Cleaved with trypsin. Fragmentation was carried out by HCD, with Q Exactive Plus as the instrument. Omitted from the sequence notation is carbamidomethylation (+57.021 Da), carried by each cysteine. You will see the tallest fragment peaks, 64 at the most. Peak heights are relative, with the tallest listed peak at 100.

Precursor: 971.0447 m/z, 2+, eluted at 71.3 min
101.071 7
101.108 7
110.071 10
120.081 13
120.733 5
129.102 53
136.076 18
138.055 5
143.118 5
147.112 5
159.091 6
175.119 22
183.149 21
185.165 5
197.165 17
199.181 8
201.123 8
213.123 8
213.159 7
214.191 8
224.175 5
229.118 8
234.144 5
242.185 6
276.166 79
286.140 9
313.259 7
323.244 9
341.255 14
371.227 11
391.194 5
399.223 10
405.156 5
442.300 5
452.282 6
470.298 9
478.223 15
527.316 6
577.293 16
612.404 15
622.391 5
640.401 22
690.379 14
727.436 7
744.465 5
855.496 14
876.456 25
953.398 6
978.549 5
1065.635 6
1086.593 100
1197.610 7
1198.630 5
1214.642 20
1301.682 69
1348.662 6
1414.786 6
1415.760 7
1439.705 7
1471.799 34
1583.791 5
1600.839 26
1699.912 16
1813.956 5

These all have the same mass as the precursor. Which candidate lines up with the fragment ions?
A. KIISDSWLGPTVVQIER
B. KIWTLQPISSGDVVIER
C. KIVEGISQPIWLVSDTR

C.

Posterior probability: 99%
Interpreted peaks: 101.071 imm. Q; 101.108 a1; 159.091 imm. W; 175.119 y1; 185.165 int IV-CO; 201.123 int IS; 213.159 int IV; 214.191 a2; 224.175 b2-H2O; 229.118 int VE; 242.185 b2; 276.166 y2; 286.140 int VEG; 313.259 a3; 323.244 b3-H2O; 341.255 b3; 391.194 y3; 399.223 int IVEG; 442.300 a4; 452.282 b4-H2O; 470.298 b4; 478.223 y4; 527.316 b5; 577.293 y5; 612.404 a6; 622.391 b6-H2O; 640.401 b6; 690.379 y6; 727.436 b7; 855.496 b8; 876.456 y7; 1065.635 b10; 1086.593 y9; 1197.610 y10-NH3; 1214.642 y10; 1301.682 y11; 1414.786 y12; 1471.799 y13; 1583.791 y14-NH3; 1600.839 y14; 1699.912 y15